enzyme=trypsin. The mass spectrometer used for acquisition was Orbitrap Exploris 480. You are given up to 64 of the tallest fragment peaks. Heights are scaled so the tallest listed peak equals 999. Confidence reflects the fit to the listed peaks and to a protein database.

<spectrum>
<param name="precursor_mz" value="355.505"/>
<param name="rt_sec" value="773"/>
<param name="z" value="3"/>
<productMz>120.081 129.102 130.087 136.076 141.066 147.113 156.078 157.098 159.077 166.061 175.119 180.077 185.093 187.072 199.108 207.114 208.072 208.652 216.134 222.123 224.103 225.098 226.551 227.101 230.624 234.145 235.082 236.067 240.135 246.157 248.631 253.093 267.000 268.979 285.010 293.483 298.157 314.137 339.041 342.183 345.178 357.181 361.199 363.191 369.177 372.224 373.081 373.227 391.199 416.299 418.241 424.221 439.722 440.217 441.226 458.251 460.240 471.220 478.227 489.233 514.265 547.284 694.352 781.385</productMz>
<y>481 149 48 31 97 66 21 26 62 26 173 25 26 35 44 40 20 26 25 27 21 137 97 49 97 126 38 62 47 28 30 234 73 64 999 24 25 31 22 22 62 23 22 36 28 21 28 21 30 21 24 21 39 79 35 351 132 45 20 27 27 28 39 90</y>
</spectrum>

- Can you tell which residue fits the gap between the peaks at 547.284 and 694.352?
  Observed difference: 147.068. Matching residue: phenylalanine (F). Residue mass: 147.068.

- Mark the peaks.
  y1 at 175.119, y3 at 418.241, y4 at 547.284, y5 at 694.352, y6 at 781.385, y6++ at 391.199, y7++ at 439.722, y7+++ at 293.483, b2 at 187.072, a2 at 159.077, immonium F at 120.081

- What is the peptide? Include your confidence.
  ADPSFEKDR [99%]